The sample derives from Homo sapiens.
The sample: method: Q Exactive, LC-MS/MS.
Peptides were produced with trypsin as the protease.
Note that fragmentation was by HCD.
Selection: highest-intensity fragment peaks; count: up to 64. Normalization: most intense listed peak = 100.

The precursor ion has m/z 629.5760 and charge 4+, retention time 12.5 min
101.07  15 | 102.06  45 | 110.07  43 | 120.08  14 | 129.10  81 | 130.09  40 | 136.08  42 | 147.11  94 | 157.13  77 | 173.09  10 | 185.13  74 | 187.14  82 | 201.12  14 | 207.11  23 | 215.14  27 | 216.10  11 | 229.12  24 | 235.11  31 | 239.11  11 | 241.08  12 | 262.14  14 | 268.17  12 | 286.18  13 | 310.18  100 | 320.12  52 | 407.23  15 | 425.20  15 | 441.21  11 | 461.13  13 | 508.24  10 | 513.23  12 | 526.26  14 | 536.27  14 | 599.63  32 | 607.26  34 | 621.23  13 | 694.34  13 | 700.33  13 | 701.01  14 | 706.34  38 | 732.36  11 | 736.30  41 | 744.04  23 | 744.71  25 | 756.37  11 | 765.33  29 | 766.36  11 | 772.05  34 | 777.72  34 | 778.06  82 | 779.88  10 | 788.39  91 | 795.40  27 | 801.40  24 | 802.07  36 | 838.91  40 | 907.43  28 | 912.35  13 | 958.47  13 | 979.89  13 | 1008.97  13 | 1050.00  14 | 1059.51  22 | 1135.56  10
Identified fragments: 147.11 = y1 | 310.18 = y5 2+ | 1135.56 = y10 | 788.39 = y14 2+ | 838.91 = y15 2+ | 907.43 = y16 2+ | 706.34 = y19 3+ | 744.04 = y20 3+ | 777.72 = y21 3+ | 801.40 = y22 3+ | 185.13 = b2 | 286.18 = b3 | 129.10 = y1-H2O | 130.09 = y1-NH3 | 779.88 = y14-NH3 2+ | 1050.00 = y19-H2O 2+ | 268.17 = b3-H2O | 157.13 = a2 | 173.09 = int. AT | 187.14 = int. TI-CO | 215.14 = int. TI | 216.10 = int. SQ | 239.11 = int. TH | 441.21 = int. TTTH | 101.07 = immonium Q | 102.06 = immonium E | 110.07 = immonium H | 778.06 = y21 3+ M+1
Proposed peptide: IATITTTHTPSQQGTQETRNTTK (90%)
Modifications: none
Elemental formula: C103H175N33O40
Monoisotopic mass: 2514.2674 Da
Bonds covered: 10 of 22
From protein: Membrane-associated guanylate kinase, WW and PDZ domain-containing protein 1 (MAGI1, Q96QZ7)
Residues: 1108-1130
Protein's organism: Homo sapiens
Precursor neutral mass: 2514.275 Da
Order not shown by the fragments: P10-Q13, G14-T18, R19-T22